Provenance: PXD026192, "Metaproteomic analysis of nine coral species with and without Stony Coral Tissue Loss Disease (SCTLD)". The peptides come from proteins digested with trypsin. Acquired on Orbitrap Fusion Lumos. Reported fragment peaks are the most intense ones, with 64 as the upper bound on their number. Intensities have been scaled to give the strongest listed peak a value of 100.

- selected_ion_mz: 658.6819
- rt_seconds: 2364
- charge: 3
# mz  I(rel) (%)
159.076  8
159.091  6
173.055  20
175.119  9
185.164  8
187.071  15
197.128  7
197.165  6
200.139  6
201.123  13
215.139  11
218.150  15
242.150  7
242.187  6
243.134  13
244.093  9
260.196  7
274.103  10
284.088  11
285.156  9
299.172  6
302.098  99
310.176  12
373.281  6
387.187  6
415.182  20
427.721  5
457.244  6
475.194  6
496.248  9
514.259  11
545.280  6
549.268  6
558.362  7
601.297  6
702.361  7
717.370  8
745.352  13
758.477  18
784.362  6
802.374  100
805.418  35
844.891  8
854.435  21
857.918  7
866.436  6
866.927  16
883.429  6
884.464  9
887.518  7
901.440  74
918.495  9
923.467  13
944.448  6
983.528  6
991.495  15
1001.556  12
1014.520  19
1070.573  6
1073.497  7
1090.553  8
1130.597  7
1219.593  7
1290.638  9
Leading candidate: no confident match